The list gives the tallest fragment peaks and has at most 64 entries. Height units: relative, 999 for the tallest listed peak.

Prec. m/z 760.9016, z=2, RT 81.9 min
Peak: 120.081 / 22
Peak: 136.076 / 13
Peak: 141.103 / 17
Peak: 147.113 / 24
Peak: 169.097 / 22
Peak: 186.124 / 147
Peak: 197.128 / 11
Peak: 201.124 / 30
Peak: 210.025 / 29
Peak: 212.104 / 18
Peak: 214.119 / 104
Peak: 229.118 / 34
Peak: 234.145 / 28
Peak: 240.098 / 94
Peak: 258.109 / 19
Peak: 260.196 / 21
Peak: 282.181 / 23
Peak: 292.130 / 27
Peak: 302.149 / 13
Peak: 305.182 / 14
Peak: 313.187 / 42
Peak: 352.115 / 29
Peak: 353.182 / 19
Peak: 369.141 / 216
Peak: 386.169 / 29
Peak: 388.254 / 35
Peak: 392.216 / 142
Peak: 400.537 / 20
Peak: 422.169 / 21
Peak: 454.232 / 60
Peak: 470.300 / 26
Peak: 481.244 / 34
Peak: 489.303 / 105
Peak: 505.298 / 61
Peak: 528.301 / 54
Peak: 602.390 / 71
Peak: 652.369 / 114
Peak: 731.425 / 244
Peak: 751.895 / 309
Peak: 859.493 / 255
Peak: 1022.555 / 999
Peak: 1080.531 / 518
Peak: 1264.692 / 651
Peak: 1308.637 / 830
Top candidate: QQEIYQELTQLK (very strong, 99%)
Modified residues: none
Formula: C67H109N17O23
Precursor error: +0.3 ppm
Backbone bonds with an ion: 10 of 11
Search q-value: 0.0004
Residues the ladder does not order: none
Ions assigned: 136.076 imm. Y; 147.113 y1+; 240.098 b2-NH3+; 258.109 internal-QE; 260.196 y2+; 292.130 internal-YQ; 369.141 b3-NH3+; 386.169 b3+; 388.254 y3+; 481.244 b4-H2O+; 489.303 y4+; 602.390 y5+; 731.425 y6+; 751.895 parent-H2O++; 859.493 y7+; 1022.555 y8+; 1264.692 y10+

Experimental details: Material from Homo sapiens was analysed. Sample details: clinical group: ovarian cancer metastasis; extract: ECM enrichment, urea solubilization, trypsin digest. Digestion protease: trypsin. Note that the instrument was Q Exactive.